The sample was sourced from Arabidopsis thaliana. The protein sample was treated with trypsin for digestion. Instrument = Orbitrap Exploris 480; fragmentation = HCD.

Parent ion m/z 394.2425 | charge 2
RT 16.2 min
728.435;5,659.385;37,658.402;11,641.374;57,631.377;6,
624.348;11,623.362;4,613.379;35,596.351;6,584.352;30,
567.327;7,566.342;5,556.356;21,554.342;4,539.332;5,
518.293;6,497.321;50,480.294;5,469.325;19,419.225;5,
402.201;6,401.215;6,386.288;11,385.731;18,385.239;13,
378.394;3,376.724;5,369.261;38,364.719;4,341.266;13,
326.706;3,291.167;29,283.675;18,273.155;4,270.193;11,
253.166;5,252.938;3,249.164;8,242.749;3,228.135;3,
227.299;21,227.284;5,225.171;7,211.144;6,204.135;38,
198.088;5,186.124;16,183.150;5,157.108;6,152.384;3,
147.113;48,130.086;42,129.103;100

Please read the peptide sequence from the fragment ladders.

Precursor at m/z 394.2425 and 2+, hence neutral mass 786.470 Da.

For the y series, read from the C-terminus and start from water plus a proton (19.018):
y1 147.113: +128.095 = K
y2 204.135: +57.022 = G
y3 291.167: +87.032 = S
y4 419.225: +128.058 = Q
y5 518.293: +99.068 = V
y6 631.377: +113.084 = L/I
Taking the last y ion from MH+ leaves 156.10 = R

The b ions, taken from the N-terminus, build up from a proton (1.007):
b2 270.193: +269.186 = perhaps L/I + R (order unknown)
b3 369.261: +99.068 = V
b4 497.321: +128.060 = Q
b5 584.352: +87.031 = S
b6 641.374: +57.022 = G
Difference between MH+ less water and the last b ion: 128.09 = K

Peptide match RIVQSGK; calc. mass 786.471 Da. The steps do not tell L from I, so the letters chosen there are not shown by the ladders.

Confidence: firm, 99%
Identified fragments: 147.113: y(1) | 204.135: y(2) | 291.167: y(3) | 419.225: y(4) | 518.293: y(5) | 631.377: y(6) | 270.193: b(2) | 369.261: b(3) | 497.321: b(4) | 249.164: b(4)++ | 584.352: b(5) | 641.374: b(6) | 129.103: y(1)-H2O | 130.086: y(1)-NH3 | 186.124: y(2)-H2O | 273.155: y(3)-H2O | 401.215: y(4)-H2O | 402.201: y(4)-NH3 | 253.166: b(2)-NH3 | 480.294: b(4)-NH3 | 566.342: b(5)-H2O | 567.327: b(5)-NH3 | 283.675: b(5)-H2O++ | 623.362: b(6)-H2O | 624.348: b(6)-NH3 | 341.266: a(3) | 469.325: a(4) | 556.356: a(5) | 613.379: a(6) | 385.239: parent-H2O++ | 385.731: parent-NH3++ | 228.135: int VQ